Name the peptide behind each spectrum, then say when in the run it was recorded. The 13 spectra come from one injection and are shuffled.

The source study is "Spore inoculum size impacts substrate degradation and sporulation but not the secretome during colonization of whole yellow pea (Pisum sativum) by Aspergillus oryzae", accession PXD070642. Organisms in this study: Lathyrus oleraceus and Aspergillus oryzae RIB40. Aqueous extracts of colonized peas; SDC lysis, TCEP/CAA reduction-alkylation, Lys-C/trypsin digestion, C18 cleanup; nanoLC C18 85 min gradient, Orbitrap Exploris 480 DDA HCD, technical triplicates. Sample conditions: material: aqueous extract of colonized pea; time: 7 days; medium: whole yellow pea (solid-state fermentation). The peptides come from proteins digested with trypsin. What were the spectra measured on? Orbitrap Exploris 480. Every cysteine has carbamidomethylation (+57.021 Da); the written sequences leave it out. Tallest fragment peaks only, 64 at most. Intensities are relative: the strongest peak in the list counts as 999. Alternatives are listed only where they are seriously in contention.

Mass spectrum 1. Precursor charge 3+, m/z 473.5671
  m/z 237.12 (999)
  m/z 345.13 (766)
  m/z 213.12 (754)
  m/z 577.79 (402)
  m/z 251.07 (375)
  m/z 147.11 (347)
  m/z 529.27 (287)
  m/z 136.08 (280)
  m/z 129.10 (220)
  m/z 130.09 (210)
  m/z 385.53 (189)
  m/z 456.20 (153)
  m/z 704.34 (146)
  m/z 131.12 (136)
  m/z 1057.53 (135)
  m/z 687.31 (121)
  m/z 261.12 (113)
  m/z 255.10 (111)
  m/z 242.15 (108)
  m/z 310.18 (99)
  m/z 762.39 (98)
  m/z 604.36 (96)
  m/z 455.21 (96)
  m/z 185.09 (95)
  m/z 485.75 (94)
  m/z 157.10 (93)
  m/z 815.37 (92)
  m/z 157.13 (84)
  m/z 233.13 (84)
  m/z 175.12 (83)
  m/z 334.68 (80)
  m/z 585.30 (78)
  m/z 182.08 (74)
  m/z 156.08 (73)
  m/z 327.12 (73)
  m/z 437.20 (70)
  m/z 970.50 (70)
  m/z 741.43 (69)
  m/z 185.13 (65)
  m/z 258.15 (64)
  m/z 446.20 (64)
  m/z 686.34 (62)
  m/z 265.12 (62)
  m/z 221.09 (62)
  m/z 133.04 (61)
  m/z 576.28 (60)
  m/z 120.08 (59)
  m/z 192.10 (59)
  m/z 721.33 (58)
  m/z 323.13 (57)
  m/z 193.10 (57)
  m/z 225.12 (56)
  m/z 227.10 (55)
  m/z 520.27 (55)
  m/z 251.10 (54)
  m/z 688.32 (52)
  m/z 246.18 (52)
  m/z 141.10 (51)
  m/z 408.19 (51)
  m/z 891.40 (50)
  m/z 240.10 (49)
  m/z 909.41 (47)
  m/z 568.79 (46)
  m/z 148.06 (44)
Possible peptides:
#1 TYPSGGDHGLSTVK (99%)
Peak labels:
- y1-18, 129.10
- y1-17, 130.09
- Y immonium, 136.08
- y1, 147.11
- a2, 237.12
- y2, 246.18
- int. GLS, 258.15
- b2, 265.12
- y12^3, 385.53
- y10^2, 485.75
- y11-18^2, 520.27
- y11^2, 529.27
- y12-18^2, 568.79
- y12^2, 577.79
- y6, 604.36
- y7, 741.43
- y10, 970.50
- y11, 1057.53
RT: 25.5 min

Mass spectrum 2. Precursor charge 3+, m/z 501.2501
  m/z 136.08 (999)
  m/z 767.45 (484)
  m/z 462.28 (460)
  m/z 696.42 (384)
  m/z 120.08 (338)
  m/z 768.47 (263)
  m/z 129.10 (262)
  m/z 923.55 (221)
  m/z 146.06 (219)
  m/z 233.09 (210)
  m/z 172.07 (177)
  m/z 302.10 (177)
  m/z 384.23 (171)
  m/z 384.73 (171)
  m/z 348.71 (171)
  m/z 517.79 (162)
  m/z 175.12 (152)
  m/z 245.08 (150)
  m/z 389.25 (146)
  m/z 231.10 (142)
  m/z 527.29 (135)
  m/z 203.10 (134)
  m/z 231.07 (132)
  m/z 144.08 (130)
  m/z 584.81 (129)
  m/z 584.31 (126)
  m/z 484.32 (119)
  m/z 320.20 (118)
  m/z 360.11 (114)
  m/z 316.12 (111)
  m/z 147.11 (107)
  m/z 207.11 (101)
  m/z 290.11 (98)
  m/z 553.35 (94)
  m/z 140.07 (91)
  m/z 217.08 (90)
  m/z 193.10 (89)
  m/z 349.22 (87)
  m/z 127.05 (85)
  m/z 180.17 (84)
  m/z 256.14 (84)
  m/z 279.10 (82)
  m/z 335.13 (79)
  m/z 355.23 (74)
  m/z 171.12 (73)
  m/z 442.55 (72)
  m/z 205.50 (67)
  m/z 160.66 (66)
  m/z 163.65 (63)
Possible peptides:
#1 NGYDEGVAGHITLR (99%)
Peak labels:
- Y immonium, 136.08
- a2, 144.08
- b2, 172.07
- y1, 175.12
- int. DE-28, 217.08
- int. DE, 245.08
- int. YD, 279.10
- int. DEG, 302.10
- y5^2, 320.20
- b3, 335.13
- y6^2, 348.71
- y7^2, 384.23
- y7^2 isotope, 384.73
- y3, 389.25
- y9^2, 462.28
- y4-18, 484.32
- y10-18^2, 517.79
- y11^2, 584.31
- y11^2 isotope, 584.81
- y6, 696.42
- y7, 767.45
- y9, 923.55
RT: 42.0 min

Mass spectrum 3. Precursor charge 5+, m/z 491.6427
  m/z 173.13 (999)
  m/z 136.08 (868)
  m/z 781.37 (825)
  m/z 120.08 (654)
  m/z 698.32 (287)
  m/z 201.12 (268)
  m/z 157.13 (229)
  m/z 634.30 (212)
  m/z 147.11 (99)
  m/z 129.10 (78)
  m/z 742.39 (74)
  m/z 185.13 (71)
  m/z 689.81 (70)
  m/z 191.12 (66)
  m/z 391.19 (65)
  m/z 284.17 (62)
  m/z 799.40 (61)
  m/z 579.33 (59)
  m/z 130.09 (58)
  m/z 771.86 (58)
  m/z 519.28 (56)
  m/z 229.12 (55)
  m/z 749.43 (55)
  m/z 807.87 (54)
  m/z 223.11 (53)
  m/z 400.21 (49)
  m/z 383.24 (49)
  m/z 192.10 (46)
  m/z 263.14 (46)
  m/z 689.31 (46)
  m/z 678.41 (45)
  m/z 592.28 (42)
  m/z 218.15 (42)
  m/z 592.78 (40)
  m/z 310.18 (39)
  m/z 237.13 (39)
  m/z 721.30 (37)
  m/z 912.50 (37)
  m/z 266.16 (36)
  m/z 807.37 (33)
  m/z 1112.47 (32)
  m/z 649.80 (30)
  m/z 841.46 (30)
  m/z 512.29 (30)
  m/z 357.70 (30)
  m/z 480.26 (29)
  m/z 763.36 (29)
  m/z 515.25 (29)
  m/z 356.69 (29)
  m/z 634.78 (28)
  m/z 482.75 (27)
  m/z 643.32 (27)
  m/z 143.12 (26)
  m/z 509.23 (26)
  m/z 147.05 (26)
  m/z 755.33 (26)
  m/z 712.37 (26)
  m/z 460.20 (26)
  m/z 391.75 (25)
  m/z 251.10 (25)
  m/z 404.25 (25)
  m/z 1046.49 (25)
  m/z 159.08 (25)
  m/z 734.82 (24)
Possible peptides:
#1 YTLHAGVVAFPDHQENYEVHK (99%)
Peak labels:
- F immonium, 120.08
- y1-18, 129.10
- y1-17, 130.09
- Y immonium, 136.08
- y1, 147.11
- a2, 237.13
- y2-18, 266.16
- y2, 284.17
- y3, 383.24
- y4, 512.29
- b4, 515.25
- y9^2, 592.28
- b6, 643.32
- y10^2, 649.80
- y11-18^2, 689.31
- y11-17^2, 689.81
- y11^2, 698.32
- b7, 742.39
- y12^2, 771.86
- y13^2, 807.37
- y13^2 isotope, 807.87
- b8, 841.46
- b9, 912.50
- y8, 1046.49
RT: 44.8 min

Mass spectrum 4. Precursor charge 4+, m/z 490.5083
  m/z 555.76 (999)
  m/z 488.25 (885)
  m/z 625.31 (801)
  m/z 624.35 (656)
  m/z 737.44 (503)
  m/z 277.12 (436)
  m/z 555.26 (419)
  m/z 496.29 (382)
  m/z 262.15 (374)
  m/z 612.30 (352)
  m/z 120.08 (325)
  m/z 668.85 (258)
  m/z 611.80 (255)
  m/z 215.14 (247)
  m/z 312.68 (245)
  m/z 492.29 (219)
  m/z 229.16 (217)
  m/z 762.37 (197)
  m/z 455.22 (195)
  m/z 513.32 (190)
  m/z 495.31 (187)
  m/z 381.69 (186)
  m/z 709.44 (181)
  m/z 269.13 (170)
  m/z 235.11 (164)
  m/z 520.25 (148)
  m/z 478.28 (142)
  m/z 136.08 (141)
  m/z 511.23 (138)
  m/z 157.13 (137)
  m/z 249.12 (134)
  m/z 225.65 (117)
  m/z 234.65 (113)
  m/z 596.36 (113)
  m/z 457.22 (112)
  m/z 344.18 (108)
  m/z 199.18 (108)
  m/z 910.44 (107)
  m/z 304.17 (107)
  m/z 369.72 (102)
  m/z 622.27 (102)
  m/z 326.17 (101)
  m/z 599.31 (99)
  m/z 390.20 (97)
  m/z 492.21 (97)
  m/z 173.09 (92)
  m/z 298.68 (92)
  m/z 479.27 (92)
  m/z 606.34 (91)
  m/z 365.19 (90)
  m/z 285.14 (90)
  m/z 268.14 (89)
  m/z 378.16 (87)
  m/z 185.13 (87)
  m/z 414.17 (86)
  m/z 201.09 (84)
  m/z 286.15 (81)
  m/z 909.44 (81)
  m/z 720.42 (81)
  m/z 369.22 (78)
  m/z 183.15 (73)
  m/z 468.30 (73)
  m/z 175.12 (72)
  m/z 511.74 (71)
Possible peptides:
#1 ERPLQLLAEFHHPESR (99%)
Peak labels:
- F immonium, 120.08
- int. LA-28, 157.13
- int. AE-28, 173.09
- y1, 175.12
- int. LA, 185.13
- int. AE, 201.09
- int. EF-28, 249.12
- y2, 262.15
- b2-18, 268.14
- b2-17, 269.13
- int. EF, 277.12
- int. FH, 285.14
- b2, 286.15
- b5-17^2, 304.17
- b5^2, 312.68
- b3-18, 365.19
- b6^2, 369.22
- y6^2, 381.69
- int. EFH, 414.17
- y7^2, 455.22
- a4, 468.30
- b4-18, 478.28
- b4-17, 479.27
- y4, 488.25
- int. RPLQ, 495.31
- b4, 496.29
- y8-17^2, 511.23
- y9^2, 555.26
- b5-18, 606.34
- y10^2, 611.80
- y10^2 isotope, 612.30
- b5, 624.35
- y5, 625.31
- b6-17, 720.42
- b6, 737.44
- y6, 762.37
- y7, 909.44
RT: 52.0 min

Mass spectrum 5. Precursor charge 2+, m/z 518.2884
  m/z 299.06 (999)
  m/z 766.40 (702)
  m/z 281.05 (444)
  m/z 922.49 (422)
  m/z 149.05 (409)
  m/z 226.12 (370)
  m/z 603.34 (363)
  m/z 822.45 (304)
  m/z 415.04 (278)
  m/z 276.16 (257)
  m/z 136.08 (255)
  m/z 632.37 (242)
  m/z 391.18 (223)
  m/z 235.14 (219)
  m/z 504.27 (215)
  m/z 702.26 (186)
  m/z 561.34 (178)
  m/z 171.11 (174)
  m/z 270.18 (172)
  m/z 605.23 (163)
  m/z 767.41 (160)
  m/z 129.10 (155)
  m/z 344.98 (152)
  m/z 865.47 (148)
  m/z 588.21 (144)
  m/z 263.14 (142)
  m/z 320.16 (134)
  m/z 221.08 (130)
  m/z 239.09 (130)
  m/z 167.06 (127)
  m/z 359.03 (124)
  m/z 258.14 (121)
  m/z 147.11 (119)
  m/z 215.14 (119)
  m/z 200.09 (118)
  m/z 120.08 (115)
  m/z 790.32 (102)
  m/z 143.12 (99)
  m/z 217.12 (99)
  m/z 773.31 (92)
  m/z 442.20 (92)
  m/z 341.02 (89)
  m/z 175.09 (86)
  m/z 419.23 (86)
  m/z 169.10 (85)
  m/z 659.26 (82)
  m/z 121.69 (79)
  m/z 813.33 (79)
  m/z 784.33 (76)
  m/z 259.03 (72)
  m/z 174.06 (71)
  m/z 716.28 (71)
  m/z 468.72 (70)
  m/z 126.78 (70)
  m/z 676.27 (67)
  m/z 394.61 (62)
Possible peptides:
#1 LGVYVIDEK (99%)
Peak labels:
- y1-18, 129.10
- Y immonium, 136.08
- a2, 143.12
- y1, 147.11
- b2, 171.11
- y2-18, 258.14
- b3, 270.18
- y2, 276.16
- y3, 391.18
- int. GVYV, 419.23
- y4, 504.27
- y5, 603.34
- y6, 766.40
- y7, 865.47
- y8, 922.49
RT: 48.9 min

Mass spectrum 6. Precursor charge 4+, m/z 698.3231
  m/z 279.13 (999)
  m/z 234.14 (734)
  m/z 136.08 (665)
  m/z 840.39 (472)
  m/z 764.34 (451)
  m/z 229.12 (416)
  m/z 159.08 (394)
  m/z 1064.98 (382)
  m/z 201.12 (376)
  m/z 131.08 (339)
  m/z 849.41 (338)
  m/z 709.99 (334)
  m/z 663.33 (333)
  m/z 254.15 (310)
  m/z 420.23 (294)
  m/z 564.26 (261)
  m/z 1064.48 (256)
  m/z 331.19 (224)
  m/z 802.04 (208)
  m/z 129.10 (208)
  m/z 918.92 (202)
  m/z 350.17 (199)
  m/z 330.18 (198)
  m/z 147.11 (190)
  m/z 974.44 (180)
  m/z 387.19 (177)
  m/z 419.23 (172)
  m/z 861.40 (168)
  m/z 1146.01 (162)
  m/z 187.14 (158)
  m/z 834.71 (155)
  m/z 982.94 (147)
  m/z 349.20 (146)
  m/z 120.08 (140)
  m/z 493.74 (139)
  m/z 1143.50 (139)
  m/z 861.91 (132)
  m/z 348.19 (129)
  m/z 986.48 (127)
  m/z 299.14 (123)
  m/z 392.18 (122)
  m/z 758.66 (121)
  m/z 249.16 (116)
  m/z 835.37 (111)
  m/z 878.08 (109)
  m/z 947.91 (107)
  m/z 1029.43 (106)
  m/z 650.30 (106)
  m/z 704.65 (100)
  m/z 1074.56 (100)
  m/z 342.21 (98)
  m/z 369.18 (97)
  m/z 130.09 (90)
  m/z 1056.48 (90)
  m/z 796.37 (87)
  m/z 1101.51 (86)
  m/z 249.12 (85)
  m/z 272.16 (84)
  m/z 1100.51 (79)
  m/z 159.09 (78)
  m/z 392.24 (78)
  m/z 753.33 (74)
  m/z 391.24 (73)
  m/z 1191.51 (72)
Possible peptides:
#1 GTIDLYYQDHQENINHWVSQDSK (99%)
Peak labels:
- y1-18, 129.10
- y1-17, 130.09
- a2, 131.08
- Y immonium, 136.08
- y1, 147.11
- b2, 159.08
- W immonium, 159.09
- int. ID-28, 201.12
- int. ID, 229.12
- y2, 234.14
- b3-18, 254.15
- b3, 272.16
- b4-18, 369.18
- b4, 387.19
- int. DLY, 392.18
- y8^2, 493.74
- y5, 564.26
- b6, 663.33
- b17^3, 709.99
- y18^3, 764.34
- y19^3, 802.04
- y20^3, 840.39
- y7, 849.41
- y14^2, 861.40
- y21^3, 878.08
- y15^2, 918.92
- y16-17^2, 974.44
- y16^2, 982.94
- y8, 986.48
- b17^2, 1064.48
- b17^2 isotope, 1064.98
- y9, 1100.51
- y9 isotope, 1101.51
- y18^2, 1146.01
RT: 52.8 min

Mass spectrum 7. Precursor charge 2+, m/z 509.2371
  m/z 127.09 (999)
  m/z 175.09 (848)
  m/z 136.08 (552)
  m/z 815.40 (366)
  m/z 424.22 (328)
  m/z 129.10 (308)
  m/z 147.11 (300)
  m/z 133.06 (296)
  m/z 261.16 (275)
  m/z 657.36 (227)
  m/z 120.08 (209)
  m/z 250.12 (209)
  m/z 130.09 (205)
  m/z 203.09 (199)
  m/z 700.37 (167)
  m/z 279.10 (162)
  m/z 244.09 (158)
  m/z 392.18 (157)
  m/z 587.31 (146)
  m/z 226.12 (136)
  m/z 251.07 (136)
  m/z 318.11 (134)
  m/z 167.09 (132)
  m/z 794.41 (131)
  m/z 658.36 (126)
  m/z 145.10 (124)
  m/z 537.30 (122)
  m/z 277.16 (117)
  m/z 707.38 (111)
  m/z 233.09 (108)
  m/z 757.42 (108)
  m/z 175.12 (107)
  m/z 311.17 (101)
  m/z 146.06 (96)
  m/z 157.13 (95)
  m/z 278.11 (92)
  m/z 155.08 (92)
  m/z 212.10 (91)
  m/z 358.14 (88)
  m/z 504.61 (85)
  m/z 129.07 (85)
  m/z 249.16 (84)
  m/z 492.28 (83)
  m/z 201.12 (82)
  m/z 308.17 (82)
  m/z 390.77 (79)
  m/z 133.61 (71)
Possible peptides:
#1 AMDYIYNK (99%)
Peak labels:
- y1-18, 129.10
- y1-17, 130.09
- Y immonium, 136.08
- y1, 147.11
- a2, 175.09
- b2, 203.09
- y2, 261.16
- b3, 318.11
- int. DYI, 392.18
- y3, 424.22
- y4, 537.30
- y5, 700.37
- y6, 815.40
RT: 36.8 min

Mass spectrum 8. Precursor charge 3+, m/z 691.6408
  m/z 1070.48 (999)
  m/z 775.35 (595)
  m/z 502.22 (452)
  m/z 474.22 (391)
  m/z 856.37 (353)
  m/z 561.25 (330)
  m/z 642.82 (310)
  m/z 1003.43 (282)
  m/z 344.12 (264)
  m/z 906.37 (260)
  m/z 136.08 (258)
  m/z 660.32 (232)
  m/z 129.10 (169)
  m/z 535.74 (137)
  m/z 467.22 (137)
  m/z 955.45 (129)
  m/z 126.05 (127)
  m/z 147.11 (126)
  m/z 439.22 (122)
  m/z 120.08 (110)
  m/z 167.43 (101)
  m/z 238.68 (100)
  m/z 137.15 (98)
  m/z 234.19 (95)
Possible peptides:
#1 ITDHPEYVDPMDVSPDDK (99%)
Peak labels:
- y1-18, 129.10
- Y immonium, 136.08
- y1, 147.11
- int. DPM, 344.12
- b4, 467.22
- y4, 474.22
- y9^2, 502.22
- b9^2, 535.74
- y5, 561.25
- y6, 660.32
- y7, 775.35
- b7, 856.37
- y8, 906.37
- b8, 955.45
- y9, 1003.43
- b9, 1070.48
RT: 47.3 min

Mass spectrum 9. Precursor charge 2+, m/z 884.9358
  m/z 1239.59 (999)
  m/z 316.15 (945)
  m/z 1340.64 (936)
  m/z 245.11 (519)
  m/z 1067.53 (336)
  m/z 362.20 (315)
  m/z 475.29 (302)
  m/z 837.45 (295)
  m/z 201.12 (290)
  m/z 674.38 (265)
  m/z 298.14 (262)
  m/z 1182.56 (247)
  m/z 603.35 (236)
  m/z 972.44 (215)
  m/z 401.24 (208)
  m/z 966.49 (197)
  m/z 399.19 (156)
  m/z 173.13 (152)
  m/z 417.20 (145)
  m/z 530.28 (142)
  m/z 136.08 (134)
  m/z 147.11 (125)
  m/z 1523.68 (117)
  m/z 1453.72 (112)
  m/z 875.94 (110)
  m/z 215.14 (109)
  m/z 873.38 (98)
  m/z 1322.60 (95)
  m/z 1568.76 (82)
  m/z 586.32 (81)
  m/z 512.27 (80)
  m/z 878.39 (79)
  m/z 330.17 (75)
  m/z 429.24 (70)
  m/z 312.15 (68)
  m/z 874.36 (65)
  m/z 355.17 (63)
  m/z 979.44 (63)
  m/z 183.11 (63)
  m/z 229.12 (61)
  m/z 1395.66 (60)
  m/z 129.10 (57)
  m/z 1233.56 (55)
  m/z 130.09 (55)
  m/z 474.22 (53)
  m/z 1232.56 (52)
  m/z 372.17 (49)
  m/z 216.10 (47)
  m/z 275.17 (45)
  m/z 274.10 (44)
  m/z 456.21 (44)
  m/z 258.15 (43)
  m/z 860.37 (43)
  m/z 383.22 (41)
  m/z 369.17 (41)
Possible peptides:
#1 LSDLTGDTEYAQLSQK (99%)
Peak labels:
- y1-18, 129.10
- y1-17, 130.09
- Y immonium, 136.08
- y1, 147.11
- a2, 173.13
- b2-18, 183.11
- b2, 201.12
- int. LT, 215.14
- int. SQ, 216.10
- int. DL, 229.12
- y2-17, 258.15
- int. TGD, 274.10
- y2, 275.17
- b3-18, 298.14
- int. DLT-18, 312.15
- b3, 316.15
- int. DLT, 330.17
- y3, 362.20
- a4, 401.24
- int. SDLT, 417.20
- b4, 429.24
- y4, 475.29
- b5-18, 512.27
- b5, 530.28
- y5-17, 586.32
- y5, 603.35
- y6, 674.38
- y7, 837.45
- y8, 966.49
- y9, 1067.53
- y10, 1182.56
- y11, 1239.59
- y12, 1340.64
- y13, 1453.72
- y14, 1568.76
RT: 47.3 min

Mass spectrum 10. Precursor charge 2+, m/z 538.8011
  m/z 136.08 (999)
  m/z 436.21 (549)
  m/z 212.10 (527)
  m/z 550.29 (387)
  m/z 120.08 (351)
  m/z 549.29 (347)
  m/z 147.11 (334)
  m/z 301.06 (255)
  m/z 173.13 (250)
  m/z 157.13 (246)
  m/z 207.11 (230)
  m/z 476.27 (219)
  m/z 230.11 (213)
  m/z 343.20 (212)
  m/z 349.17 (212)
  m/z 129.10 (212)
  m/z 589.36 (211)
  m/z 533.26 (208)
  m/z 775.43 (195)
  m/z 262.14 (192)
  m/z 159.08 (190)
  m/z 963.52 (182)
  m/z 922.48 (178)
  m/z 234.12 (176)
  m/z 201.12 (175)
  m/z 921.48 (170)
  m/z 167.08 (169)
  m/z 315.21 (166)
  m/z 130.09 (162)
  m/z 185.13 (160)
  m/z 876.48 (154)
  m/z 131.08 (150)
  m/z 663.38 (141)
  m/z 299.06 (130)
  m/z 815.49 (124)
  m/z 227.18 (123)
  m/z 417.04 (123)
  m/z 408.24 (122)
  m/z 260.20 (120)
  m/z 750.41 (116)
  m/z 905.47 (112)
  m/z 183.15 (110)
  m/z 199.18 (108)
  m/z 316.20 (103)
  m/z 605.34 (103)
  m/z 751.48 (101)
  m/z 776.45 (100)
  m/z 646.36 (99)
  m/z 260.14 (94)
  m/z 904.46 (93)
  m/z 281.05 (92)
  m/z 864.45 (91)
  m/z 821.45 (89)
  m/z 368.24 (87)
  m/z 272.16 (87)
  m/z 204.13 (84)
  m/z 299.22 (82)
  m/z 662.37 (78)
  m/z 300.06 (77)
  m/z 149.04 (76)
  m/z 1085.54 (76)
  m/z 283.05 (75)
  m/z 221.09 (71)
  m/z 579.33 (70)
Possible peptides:
#1 LSTWLSEIK (99%)
Peak labels:
- y1-18, 129.10
- y1-17, 130.09
- y1, 147.11
- a2, 173.13
- b2, 201.12
- y2, 260.20
- y4, 476.27
- y5, 589.36
- y6, 775.43
- y7, 876.48
- y8, 963.52
RT: 62.9 min

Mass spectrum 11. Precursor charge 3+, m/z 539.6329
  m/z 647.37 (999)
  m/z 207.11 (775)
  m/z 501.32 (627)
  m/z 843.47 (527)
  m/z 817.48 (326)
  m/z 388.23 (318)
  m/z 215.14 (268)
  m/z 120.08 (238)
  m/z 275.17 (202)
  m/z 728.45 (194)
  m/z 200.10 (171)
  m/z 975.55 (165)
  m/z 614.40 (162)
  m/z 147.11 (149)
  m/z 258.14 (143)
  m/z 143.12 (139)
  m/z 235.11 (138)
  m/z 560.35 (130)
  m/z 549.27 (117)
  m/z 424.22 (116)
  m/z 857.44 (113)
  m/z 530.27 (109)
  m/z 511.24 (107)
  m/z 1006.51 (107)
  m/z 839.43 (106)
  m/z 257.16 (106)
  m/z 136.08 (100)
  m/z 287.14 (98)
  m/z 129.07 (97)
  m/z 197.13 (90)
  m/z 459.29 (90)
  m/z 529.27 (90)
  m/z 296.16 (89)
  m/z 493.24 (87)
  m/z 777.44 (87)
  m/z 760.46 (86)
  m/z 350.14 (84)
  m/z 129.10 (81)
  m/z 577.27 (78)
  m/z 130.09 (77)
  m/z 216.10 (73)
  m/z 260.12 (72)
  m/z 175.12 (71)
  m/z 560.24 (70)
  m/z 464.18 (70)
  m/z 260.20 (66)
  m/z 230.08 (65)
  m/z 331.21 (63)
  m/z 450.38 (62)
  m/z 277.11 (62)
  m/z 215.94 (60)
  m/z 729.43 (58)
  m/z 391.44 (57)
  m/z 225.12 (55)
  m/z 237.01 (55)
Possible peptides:
#1 EIAQSLSAGISTAIQK (99%)
Peak labels:
- y1-18, 129.10
- y1-17, 130.09
- y1, 147.11
- a2, 215.14
- int. SAG, 216.10
- b2-18, 225.12
- y2-18, 257.16
- y2-17, 258.14
- int. STA, 260.12
- y2, 275.17
- int. AQS, 287.14
- b3-18, 296.16
- b4-18, 424.22
- y4, 459.29
- b5-18, 511.24
- b5, 529.27
- y5, 560.35
- y6, 647.37
- y7, 760.46
- y8, 817.48
- b9-18, 839.43
- b9, 857.44
- y10, 975.55
RT: 59.0 min

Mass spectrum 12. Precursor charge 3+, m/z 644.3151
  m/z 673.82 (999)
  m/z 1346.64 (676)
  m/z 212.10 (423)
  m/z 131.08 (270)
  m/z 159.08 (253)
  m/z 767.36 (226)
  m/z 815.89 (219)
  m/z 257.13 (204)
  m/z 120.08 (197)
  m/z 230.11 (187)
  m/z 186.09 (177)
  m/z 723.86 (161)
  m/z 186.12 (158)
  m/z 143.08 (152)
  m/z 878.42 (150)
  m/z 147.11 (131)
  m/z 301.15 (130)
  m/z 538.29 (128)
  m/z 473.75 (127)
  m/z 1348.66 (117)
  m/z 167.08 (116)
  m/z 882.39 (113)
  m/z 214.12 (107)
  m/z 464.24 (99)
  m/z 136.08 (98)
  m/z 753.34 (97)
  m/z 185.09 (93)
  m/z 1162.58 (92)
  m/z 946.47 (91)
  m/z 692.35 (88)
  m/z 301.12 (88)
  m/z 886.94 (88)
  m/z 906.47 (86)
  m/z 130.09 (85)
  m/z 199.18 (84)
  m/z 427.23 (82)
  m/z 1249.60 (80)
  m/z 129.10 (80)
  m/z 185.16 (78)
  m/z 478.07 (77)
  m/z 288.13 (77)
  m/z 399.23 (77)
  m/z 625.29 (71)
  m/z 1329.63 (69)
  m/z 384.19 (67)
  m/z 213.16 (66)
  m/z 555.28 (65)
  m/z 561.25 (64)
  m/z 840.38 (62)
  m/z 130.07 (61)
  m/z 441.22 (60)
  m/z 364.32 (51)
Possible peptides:
#1 ASAAANVPSFHWLDTTDK (99%)
Peak labels:
- F immonium, 120.08
- y1-18, 129.10
- y1-17, 130.09
- a2, 131.08
- int. AA, 143.08
- y1, 147.11
- b2, 159.08
- int. PS-18, 167.08
- int. PS, 185.09
- int. AN, 186.09
- int. NV-28, 186.12
- b3-18, 212.10
- int. NV, 214.12
- b3, 230.11
- int. AAN, 257.13
- b4, 301.15
- y4, 464.24
- y5-18, 561.25
- y10^2, 625.29
- y11^2, 673.82
- y6, 692.35
- y14^2, 815.89
- y7, 878.42
- y16^2, 886.94
- y9, 1162.58
- y10, 1249.60
- y11-17, 1329.63
- y11, 1346.64
RT: 60.1 min

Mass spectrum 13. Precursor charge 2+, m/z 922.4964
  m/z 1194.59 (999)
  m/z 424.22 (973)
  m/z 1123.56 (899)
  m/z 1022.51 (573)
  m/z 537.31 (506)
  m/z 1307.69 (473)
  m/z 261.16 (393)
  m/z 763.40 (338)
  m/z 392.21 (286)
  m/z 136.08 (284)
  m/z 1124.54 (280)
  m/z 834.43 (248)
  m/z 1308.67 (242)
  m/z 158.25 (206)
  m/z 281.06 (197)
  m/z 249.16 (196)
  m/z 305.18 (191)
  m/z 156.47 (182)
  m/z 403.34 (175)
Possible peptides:
#1 IFYLLATTSAGNTVSTGK (99%)
Peak labels:
- Y immonium, 136.08
- b2, 261.16
- y3, 305.18
- y4, 392.21
- b3, 424.22
- b4, 537.31
- y8, 763.40
- y9, 834.43
- y11, 1022.51
- y12, 1123.56
- y13, 1194.59
- y14, 1307.69
RT: 67.2 min